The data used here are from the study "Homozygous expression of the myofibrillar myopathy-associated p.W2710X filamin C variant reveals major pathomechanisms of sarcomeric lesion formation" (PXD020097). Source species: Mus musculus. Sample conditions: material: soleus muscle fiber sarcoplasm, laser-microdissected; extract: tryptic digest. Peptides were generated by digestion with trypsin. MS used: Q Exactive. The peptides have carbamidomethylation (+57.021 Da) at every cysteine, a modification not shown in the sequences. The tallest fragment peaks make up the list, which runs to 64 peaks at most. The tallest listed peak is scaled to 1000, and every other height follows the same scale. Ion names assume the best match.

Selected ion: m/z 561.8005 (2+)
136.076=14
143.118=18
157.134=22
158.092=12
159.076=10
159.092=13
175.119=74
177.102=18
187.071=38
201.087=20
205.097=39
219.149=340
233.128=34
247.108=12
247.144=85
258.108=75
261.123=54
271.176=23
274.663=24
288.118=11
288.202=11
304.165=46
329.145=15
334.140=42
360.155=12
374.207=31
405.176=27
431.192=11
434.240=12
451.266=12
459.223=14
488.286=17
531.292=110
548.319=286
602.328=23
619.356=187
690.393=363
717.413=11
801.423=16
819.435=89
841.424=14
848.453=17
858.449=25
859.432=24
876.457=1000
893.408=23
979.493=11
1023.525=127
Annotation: immonium Y (136.076), y1-NH3+ (158.092), int. GE-CO (159.076), y1+ (175.119), int. FG-CO (177.102), int. GE (187.071), int. EA (201.087), int. FG (205.097), a2+ (219.149), int. PY-CO (233.128), b2+ (247.144), int. GEA (258.108), int. PY (261.123), y2-NH3+ (271.176), y2+ (288.202), b3+ (304.165), int. GEAA (329.145), int. FGE (334.140), int. PYL (374.207), int. FGEA (405.176), y3-NH3+ (434.240), y3+ (451.266), y4-NH3+ (531.292), y4+ (548.319), y5-NH3+ (602.328), y5+ (619.356), y6+ (690.393), y7-H2O+ (801.423), y7+ (819.435), y8-H2O+ (858.449), y8-NH3+ (859.432), y8+ (876.457), y9+ (1023.525)
Potential peptides:
#1 VFGEAAPYLR (high, 99%)
Modifications: none
Chemical formula: C53H79N13O14
Backbone bonds with an ion: 9 of 9
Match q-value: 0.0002
Specificity: one end was not made by the enzyme